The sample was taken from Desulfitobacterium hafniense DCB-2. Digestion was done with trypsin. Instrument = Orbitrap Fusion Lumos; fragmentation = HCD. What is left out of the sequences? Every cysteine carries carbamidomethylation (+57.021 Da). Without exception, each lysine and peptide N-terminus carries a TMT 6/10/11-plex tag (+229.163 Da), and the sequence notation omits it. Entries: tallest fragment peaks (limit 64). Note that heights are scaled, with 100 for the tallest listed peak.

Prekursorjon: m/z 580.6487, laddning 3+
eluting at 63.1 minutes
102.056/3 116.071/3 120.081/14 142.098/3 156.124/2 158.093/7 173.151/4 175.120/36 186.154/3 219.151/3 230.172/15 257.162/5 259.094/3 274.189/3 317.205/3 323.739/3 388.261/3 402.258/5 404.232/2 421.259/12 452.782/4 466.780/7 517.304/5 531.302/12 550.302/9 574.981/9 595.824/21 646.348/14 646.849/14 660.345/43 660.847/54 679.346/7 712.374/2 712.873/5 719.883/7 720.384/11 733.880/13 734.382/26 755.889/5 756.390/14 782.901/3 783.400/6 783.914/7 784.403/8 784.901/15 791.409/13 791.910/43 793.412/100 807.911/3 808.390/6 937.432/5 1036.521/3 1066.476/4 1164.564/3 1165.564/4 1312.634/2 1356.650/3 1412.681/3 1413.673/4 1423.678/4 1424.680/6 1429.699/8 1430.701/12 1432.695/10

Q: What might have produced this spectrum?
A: SKEEEEEFVR (secure)

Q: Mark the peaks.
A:
| m/z | ion |
|---|---|
| 102.056 | imm E |
| 120.081 | imm F |
| 158.093 | y1-NH3 |
| 175.120 | y1 |
| 230.172 | cleaved tag |
| 257.162 | y2-NH3 |
| 274.189 | y2 |
| 317.205 | b1 |
| 402.258 | b3++ |
| 404.232 | y3-NH3 |
| 421.259 | y3 |
| 466.780 | b4++ |
| 531.302 | b5++ |
| 550.302 | y4 |
| 595.824 | b6++ |
| 660.345 | b7++ |
| 660.847 | b7++ 13C |
| 679.346 | y5 |
| 712.374 | y9++ |
| 733.880 | b8++ |
| 808.390 | y6 |
| 937.432 | y7 |
| 1066.476 | y8 |

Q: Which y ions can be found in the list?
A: y1, y2, y3, y4, y5, y6, y7, y8 and y9.

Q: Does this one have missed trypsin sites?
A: Yes: after K2 (1 in all).

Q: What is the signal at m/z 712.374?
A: The ion y9++ accounts for m/z 712.374: the last 9 residues (KEEEEEFVR), charge 2+.

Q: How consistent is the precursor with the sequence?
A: A theoretical m/z of 580.6454 puts the error at +5.7 ppm.